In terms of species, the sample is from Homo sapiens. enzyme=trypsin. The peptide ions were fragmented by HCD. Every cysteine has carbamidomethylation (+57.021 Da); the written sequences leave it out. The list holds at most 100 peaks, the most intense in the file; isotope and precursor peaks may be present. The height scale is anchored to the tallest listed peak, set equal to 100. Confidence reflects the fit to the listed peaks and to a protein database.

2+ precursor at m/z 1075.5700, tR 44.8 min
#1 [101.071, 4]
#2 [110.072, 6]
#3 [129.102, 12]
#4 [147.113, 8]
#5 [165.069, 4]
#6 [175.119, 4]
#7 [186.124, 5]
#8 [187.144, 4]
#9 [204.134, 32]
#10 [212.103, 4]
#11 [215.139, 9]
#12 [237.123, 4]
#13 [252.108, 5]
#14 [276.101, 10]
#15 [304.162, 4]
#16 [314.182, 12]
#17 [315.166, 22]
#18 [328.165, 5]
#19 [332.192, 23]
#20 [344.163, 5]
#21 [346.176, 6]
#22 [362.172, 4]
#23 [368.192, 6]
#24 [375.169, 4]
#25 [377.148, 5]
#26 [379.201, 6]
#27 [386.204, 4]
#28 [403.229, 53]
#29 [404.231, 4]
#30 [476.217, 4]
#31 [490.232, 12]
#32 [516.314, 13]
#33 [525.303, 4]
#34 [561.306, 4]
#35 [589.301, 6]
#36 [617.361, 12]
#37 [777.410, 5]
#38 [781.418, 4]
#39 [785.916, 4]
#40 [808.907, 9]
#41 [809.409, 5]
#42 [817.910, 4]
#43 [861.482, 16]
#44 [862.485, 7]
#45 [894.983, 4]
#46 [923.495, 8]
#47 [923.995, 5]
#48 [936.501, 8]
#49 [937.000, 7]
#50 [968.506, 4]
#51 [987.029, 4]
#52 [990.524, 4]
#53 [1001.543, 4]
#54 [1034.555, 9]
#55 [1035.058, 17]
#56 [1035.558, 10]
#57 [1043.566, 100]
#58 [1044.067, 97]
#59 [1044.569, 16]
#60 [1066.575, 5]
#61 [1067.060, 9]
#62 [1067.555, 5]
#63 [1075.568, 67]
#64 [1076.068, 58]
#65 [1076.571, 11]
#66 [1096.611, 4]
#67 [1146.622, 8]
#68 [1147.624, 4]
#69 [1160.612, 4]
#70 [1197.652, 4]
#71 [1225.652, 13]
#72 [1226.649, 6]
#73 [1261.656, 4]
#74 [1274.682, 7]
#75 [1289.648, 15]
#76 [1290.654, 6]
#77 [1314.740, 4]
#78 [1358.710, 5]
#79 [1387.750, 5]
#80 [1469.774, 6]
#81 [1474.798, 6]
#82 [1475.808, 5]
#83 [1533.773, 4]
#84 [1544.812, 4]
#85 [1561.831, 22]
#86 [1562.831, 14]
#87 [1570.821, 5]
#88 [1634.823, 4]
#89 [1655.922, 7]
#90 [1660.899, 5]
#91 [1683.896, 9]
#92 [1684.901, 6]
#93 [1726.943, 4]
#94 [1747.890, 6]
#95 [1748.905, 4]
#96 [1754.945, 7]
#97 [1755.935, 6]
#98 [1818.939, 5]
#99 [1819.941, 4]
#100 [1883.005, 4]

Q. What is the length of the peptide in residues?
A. Peptide length = 19 residues.

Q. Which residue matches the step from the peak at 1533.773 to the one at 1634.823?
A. Observed difference: 101.050. Matching residue: threonine (T). Residue mass: 101.048.

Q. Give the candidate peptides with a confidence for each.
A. LTM(ox)QVSSLQREPFTIAQGK
Certainty: confident, 99%

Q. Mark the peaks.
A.
- Q immonium, 101.071
- y1-H2O, 129.102
- y1, 147.113
- y2-H2O, 186.124
- a2, 187.144
- y2, 204.134
- b2, 215.139
- M(ox)Q internal, 276.101
- y3-H2O, 314.182
- y3-NH3, 315.166
- PFT-H2O internal, 328.165
- y3, 332.192
- b3-H2O, 344.163
- PFT internal, 346.176
- b3, 362.172
- M(ox)QV internal, 375.169
- TM(ox)Q internal, 377.148
- y4-NH3, 386.204
- y4, 403.229
- y4 iso1, 404.231
- TM(ox)QV internal, 476.217
- b4, 490.232
- y5, 516.314
- b5-CH4SO, 525.303
- a5, 561.306
- b5, 589.301
- y6, 617.361
- y14 2+, 781.418
- b14-H2O 2+, 808.907
- b14-H2O 2+ iso1, 809.409
- b14 2+, 817.910
- y8, 861.482
- y8 iso1, 862.485
- y16 2+, 894.983
- y17-CH4SO 2+, 936.501
- y17-CH4SO 2+ iso1, 937.000
- y17 2+, 968.506
- y9, 990.524
- precursor-CH4SO 2+, 1043.566
- precursor-CH4SO 2+ iso1, 1044.067
- precursor-CH4SO 2+ iso2, 1044.569
- precursor-NH3 2+, 1067.060
- precursor-NH3 2+ iso1, 1067.555
- precursor 2+, 1075.568
- precursor 2+ iso1, 1076.068
- precursor 2+ iso2, 1076.571
- b10-CH4SO, 1096.611
- y10, 1146.622
- y10 iso1, 1147.624
- b10, 1160.612
- b11-CH4SO, 1225.652
- b11-CH4SO iso1, 1226.649
- a11, 1261.656
- y11, 1274.682
- b11, 1289.648
- b11 iso1, 1290.654
- b13-CH4SO, 1469.774
- y13, 1474.798
- y13 iso1, 1475.808
- b13, 1533.773
- y14-NH3, 1544.812
- y14, 1561.831
- y14 iso1, 1562.831
- b14-CH4SO, 1570.821
- b14, 1634.823
- y15, 1660.899
- b15-CH4SO, 1683.896
- b15-CH4SO iso1, 1684.901
- b15, 1747.890
- b15 iso1, 1748.905
- b16-CH4SO, 1754.945
- b16-CH4SO iso1, 1755.935
- b16, 1818.939
- b16 iso1, 1819.941
- b17-CH4SO, 1883.005

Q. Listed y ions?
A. y1, y2, y3, y4, y5, y6, y8, y9, y10, y11, y13, y14, y15, y16 and y17.